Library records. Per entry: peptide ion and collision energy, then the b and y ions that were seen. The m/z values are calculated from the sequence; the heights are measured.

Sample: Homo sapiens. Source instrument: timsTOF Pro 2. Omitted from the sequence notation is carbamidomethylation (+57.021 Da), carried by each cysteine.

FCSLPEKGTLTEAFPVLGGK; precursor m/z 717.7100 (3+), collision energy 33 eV
1) 308.106   73% [b2]
2) 395.138   57% [b3]
3) 570.361   91% [y6]
4) 717.429   28% [y7]
5) 788.466   58% [y8]
6) 822.454   49% [y16²⁺]
7) 878.996   53% [y17²⁺]
8) 917.509   54% [y9]
9) 919.434   40% [b8]
10) 922.512   70% [y18²⁺]
11) 1018.557   27% [y10]
12) 1020.482   12% [b9]
13) 1131.641   100% [y11]
14) 1133.566   16% [b10]

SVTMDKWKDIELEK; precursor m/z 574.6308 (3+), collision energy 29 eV
1) 389.239   32% [y3]
2) 437.748   37% [y7²⁺]
3) 518.282   16% [y4]
4) 530.787   100% [y8²⁺]
5) 534.223   16% [b5]
6) 594.835   94% [y9²⁺]
7) 631.366   24% [y5]
8) 652.348   50% [y10²⁺]
9) 717.869   9% [y11²⁺]
10) 746.393   50% [y6]
11) 768.392   70% [y12²⁺]
12) 848.397   22% [b7]
13) 874.488   37% [y7]
14) 1060.567   8% [y8]

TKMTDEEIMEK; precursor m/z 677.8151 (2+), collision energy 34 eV
1) 276.155   30% [y2]
2) 361.190   100% [b3]
3) 407.196   72% [y3]
4) 520.280   47% [y4]
5) 577.265   60% [b5]
6) 649.323   73% [y5]
7) 778.365   31% [y6]
8) 893.392   27% [y7]
9) 948.434   28% [b8]
10) 994.440   13% [y8]
11) 1125.480   65% [y9]

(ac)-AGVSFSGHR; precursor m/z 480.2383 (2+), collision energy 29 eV
1) 270.145   4% [b3]
2) 312.178   4% [y2]
3) 357.177   5% [b4]
4) 369.199   10% [y3]
5) 456.231   32% [y4]
6) 591.277   4% [b6]
7) 603.300   30% [y5]
8) 648.299   2% [b7]
9) 690.332   100% [y6]
10) 789.400   4% [y7]
11) 846.422   8% [y8]

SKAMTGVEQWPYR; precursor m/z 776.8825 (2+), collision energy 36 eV
1) 287.171   48% [b3]
2) 435.235   97% [y3]
3) 519.260   95% [b5]
4) 621.314   25% [y4]
5) 675.349   68% [b7]
6) 804.392   38% [b8]
7) 878.416   58% [y6]
8) 977.484   20% [y7]
9) 1034.505   18% [y8]
10) 1118.530   75% [b10]
11) 1135.553   77% [y9]
12) 1266.594   100% [y10]
13) 1337.631   53% [y11]

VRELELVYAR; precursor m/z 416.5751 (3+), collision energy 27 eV
1) 246.156   44% [y2]
2) 385.219   60% [b3]
3) 409.219   90% [y3]
4) 498.303   50% [b4]
5) 508.288   44% [y4]
6) 621.372   57% [y5]
7) 627.346   100% [b5]
8) 740.430   54% [b6]
9) 750.414   18% [y6]

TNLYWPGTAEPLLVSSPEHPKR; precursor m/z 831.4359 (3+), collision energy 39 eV
1) 216.098   66% [b2]
2) 329.182   17% [b3]
3) 400.267   83% [y3]
4) 469.246   97% [y8²⁺]
5) 492.245   14% [b4]
6) 678.325   73% [b5]
7) 780.431   30% [y14²⁺]
8) 832.399   92% [b7]
9) 859.465   100% [y16²⁺]
10) 907.992   59% [y17²⁺]
11) 937.485   55% [y8]
12) 1001.031   85% [y18²⁺]
13) 1036.553   58% [y9]

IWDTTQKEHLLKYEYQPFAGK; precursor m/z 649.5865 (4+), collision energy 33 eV
1) 275.171   4% [y3]
2) 300.171   19% [b2]
3) 415.198   13% [b3]
4) 422.240   8% [y4]
5) 519.293   100% [y5]
6) 570.278   18% [b9²⁺]
7) 615.811   23% [y10²⁺]
8) 626.820   18% [b10²⁺]
9) 647.351   27% [y6]
10) 672.353   9% [y11²⁺]
11) 683.362   15% [b11²⁺]
12) 728.895   23% [y12²⁺]
13) 745.352   4% [b6]
14) 747.409   25% [b12²⁺]
15) 797.425   17% [y13²⁺]
16) 810.414   21% [y7]
17) 828.941   4% [b13²⁺]
18) 861.946   12% [y14²⁺]
19) 893.462   10% [b14²⁺]
20) 925.994   11% [y15²⁺]
21) 939.457   21% [y8]
22) 990.023   8% [y16²⁺]
23) 1002.489   18% [b8]
24) 1039.023   8% [b16²⁺]
25) 1040.547   16% [y17²⁺]
26) 1091.071   10% [y18²⁺]
27) 1102.520   17% [y9]
28) 1139.548   7% [b9]
29) 1148.584   26% [y19²⁺]
30) 1230.615   13% [y10]
31) 1252.632   4% [b10]
32) 1343.699   10% [y11]
33) 1493.811   4% [b12]

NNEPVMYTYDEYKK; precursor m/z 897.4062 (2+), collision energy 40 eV
1) 358.136   100% [b3]
2) 455.188   56% [b4]
3) 554.257   17% [b5]
4) 567.314   19% [y4]
5) 682.341   17% [y5]
6) 685.297   7% [b6]
7) 845.404   8% [y6]
8) 848.361   28% [b7]
9) 946.452   37% [y7]
10) 1109.515   30% [y8]
11) 1112.472   35% [b9]
12) 1227.499   34% [b10]
13) 1240.555   44% [y9]
14) 1339.624   7% [y10]
15) 1436.677   97% [y11]
16) 1565.719   15% [y12]

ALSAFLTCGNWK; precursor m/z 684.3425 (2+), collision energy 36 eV
1) 333.192   100% [y2]
2) 343.198   100% [b4]
3) 447.235   81% [y3]
4) 490.266   69% [b5]
5) 504.257   33% [y4]
6) 664.287   100% [y5]
7) 765.335   15% [y6]
8) 878.419   15% [y7]
9) 1025.487   69% [y8]
10) 1096.524   17% [y9]
11) 1183.556   33% [y10]

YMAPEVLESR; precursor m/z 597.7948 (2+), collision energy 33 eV
1) 262.151   17% [y2]
2) 295.111   80% [b2]
3) 391.194   53% [y3]
4) 504.278   20% [y4]
5) 603.346   68% [y5]
6) 732.389   53% [y6]
7) 829.441   69% [y7]
8) 900.479   100% [y8]
9) 1031.519   46% [y9]

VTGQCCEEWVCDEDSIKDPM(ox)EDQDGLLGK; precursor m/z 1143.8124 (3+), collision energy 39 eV
1) 317.218   62% [y3]
2) 487.324   30% [y5]
3) 546.234   34% [b5]
4) 602.351   41% [y6]
5) 609.787   56% [y11²⁺]
6) 667.301   14% [y12²⁺]
7) 730.409   14% [y7]
8) 731.348   62% [y13²⁺]
9) 831.406   67% [y15²⁺]
10) 1010.954   100% [y18²⁺]
11) 1090.970   62% [y19²⁺]
12) 1362.586   34% [y23²⁺]
13) 1442.602   33% [y24²⁺]
14) 1522.617   33% [y25²⁺]
15) 1524.555   51% [b12]
16) 1586.646   90% [y26²⁺]